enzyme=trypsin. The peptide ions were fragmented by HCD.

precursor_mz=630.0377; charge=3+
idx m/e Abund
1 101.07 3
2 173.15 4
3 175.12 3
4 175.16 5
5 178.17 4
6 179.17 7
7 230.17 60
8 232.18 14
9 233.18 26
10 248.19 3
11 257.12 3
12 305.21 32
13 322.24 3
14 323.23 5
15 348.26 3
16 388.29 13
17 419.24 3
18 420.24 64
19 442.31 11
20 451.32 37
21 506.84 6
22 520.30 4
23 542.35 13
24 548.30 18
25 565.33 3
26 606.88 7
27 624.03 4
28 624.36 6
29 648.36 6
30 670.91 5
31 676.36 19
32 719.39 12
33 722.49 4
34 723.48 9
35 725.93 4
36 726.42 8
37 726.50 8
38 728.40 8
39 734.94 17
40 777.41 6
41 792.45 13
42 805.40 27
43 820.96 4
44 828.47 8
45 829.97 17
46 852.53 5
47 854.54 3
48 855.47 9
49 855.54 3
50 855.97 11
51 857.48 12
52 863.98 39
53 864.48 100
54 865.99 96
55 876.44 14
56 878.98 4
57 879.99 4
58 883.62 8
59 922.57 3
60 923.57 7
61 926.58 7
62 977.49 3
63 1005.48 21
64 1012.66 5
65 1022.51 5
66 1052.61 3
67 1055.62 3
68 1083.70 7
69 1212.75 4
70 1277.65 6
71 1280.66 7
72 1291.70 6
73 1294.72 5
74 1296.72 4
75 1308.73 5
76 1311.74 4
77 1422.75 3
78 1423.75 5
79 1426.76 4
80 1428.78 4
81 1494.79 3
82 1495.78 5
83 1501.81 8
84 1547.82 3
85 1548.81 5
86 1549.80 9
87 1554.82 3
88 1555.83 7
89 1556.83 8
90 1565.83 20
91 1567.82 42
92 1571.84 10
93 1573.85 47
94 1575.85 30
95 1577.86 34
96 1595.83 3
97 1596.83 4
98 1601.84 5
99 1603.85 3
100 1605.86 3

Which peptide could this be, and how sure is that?
[+304.2071]-DQQEAEK[+304.2071]K[+304.2071] (near certain, 99%)

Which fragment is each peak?
ion	m/z
imm(Q)	101.07
cleaved tag	305.21
b1	420.24
y2++	442.31
y1	451.32
y3++	506.84
a2	520.30
y4++	542.35
b2	548.30
y5++	606.88
precursor-H2O+++	624.03
precursor-NH3+++	624.36
a3	648.36
y6++	670.91
b3	676.36
b7++	719.39
y7-H2O++	725.93
y7-NH3++	726.42
y7++	734.94
a4	777.41
b4	805.40
b5	876.44
y2	883.62
a6	977.49
b6	1005.48
y3	1012.66
y4	1083.70
y5	1212.75

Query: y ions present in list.
y1, y2, y3, y4, y5, y6 and y7.